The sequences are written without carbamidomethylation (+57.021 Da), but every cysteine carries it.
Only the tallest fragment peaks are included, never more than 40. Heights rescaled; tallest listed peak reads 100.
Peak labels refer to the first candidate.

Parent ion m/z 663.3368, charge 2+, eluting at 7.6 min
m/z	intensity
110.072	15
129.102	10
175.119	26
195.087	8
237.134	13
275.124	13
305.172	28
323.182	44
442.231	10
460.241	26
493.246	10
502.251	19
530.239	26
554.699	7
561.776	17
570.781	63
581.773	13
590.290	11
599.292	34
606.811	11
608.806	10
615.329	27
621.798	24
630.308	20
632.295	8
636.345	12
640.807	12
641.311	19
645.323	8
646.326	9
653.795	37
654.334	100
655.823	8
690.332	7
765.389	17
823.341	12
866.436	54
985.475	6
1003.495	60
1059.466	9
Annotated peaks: 175.119 -> y_1 +R | 636.345 -> y_5 | 765.389 -> y_6 +E | 866.436 -> y_7 +T | 1003.495 -> y_8 +H | 502.251 -> y_8^2+ | 570.781 -> y_9^2+ +H | 599.292 -> y_10^2+ +G | 323.182 -> b_3 +KGH | 460.241 -> b_4 +H | 690.332 -> b_6 +TE | 493.246 -> y_8-18^2+ | 561.776 -> y_9-18^2+ | 590.290 -> y_10-18^2+ | 305.172 -> b_3-18 | 442.231 -> b_4-18 | 654.334 -> parent-18^2+ | 195.087 -> int. GH | 275.124 -> int. HH | 110.072 -> immonium H
Candidate: KGHHTETVFNR
Confidence in the match: high
Competing matches: none
PTMs: none | Elemental formula: C57H88N20O17 | Error: -3.5 ppm | Matched intensity: 67% | Source protein: Chromodomain-helicase-DNA-binding protein 8 (CHD8, Q9HCK8) | Organism: Homo sapiens | Residues the ladder does not order: T7-N10

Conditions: Material from Homo sapiens was analysed. The proteins were cleaved with trypsin. Method used for fragmentation: HCD.